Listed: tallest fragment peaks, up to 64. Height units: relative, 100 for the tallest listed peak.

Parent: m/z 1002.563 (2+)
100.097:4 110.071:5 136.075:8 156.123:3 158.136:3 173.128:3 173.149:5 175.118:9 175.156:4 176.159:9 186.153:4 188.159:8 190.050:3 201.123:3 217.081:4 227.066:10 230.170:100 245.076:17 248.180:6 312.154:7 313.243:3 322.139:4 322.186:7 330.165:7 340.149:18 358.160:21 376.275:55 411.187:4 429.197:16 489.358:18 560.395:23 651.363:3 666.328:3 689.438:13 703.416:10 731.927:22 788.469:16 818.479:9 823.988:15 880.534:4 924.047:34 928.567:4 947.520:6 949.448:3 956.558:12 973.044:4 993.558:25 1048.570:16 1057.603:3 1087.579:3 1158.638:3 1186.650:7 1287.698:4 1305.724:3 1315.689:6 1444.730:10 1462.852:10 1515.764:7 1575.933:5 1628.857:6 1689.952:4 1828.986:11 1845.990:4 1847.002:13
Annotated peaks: 230.170 tag ion; 376.275 y1; 993.558 p-18^2+; 560.395 y3; 489.358 y2; 1048.570 y7; 689.438 y4; 956.558 b7; 1444.730 b11; 818.479 y5; 1515.764 b12; 1186.650 b9; 1628.857 b13; 947.520 y6; 1315.689 b10; 928.567 a7; 1287.698 a10; 1057.603 b8
Match: [+229.1629]-DSLALGK[+42.0106]TEEEALK[+229.1629]
Confidence: high
Formula: C82[13C]8H152N18[15N]2O30
Matched intensity: 47%
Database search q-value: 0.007
Observed mass: 2003.111 Da

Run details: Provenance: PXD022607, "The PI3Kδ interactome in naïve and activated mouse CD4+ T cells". This sample is of Mus musculus origin. Sample conditions: material: CD4+ T cell blasts; extract: streptavidin affinity purification; mixed: p110δ-AviTag vs control pull-down, unstimulated vs TCR-stimulated. Digestion enzyme: trypsin. Instrument: Q Exactive Plus, HCD.